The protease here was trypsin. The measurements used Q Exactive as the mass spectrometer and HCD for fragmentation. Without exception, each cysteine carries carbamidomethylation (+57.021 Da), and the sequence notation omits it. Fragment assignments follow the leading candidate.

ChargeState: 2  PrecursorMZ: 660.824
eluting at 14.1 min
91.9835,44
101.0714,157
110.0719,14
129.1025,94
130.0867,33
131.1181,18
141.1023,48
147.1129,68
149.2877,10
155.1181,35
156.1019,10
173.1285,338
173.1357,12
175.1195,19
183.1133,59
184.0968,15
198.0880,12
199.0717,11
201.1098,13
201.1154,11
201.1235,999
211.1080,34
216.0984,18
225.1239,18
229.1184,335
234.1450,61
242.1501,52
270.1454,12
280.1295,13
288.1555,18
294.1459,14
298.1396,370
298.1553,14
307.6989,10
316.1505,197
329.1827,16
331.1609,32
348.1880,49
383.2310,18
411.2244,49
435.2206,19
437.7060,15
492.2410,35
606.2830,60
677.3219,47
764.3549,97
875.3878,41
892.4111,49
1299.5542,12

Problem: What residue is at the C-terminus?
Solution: K, lysine.

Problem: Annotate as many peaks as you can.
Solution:
- 147.1129: y1+ +K
- 234.1450: y2+ +S
- 348.1880: y3+ +N
- 435.2206: y4+ +S
- 492.2410: y5+ +G
- 606.2830: y6+ +N
- 677.3219: y7+ +A
- 764.3549: y8+ +S
- 892.4111: y9+ +Q
- 229.1184: b2+ +DL
- 316.1505: b3+ +S
- 129.1025: y1-H2O+
- 130.0867: y1-NH3+
- 331.1609: y3-NH3+
- 875.3878: y9-NH3+
- 437.7060: y9-H2O++
- 211.1080: b2-H2O+
- 298.1396: b3-H2O+
- 411.2244: b4-H2O+
- 201.1235: a2+
- 288.1555: a3+
- 198.0880: internal QS-H2O
- 216.0984: internal QS
- 242.1501: internal LQ
- 329.1827: internal SLQ
- 101.0714: Imm-Q

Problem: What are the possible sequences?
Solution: {"DLSLQSANGSNSK": "99%"}

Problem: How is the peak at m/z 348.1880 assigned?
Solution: m/z 348.1880 is due to y3+, that is, the last 3 residues (NSK), charge 1+.

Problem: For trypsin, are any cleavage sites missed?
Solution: Zero missed sites.

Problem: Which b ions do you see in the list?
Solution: b2 and b3.

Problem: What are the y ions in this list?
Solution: y1, y2, y3, y4, y5, y6, y7, y8 and y9.